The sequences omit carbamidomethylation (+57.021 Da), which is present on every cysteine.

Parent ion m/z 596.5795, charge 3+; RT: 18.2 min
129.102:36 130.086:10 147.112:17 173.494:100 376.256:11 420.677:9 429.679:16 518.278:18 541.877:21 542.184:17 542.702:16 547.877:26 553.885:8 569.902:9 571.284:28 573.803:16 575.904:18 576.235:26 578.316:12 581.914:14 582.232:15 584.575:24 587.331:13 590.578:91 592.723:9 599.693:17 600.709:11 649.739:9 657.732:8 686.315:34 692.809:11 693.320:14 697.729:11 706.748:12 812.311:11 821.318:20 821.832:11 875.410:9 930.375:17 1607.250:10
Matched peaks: y1-H2O = 129.102, y1-NH3 = 130.086, y1 = 147.112, y3 = 376.256, y7-H2O++ = 420.677, y7++ = 429.679, b9++ = 542.184, y9-H2O++ = 542.702, b5 = 571.284, parent-H2O+++ = 590.578, b10++ = 599.693, y10-NH3++ = 600.709, y11-H2O++ = 657.732, b6 = 686.315, b12-H2O++ = 697.729, b12++ = 706.748, b14-H2O++ = 812.311, b14++ = 821.318, b8 = 930.375
Putative peptide: RVAEDDEDDDVDTKK and a calcium ion in place of two protons (+37.947 Da), position not fixed by the fragments
Confidence: 90%
Other contenders: none in contention
Precursor neutral mass: 1786.717 Da

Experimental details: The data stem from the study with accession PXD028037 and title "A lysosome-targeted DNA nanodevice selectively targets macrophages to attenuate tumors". The sample originates from Mus musculus. Protein cleavage by trypsin. Fragment spectra were generated by HCD and measured on Orbitrap Fusion Lumos.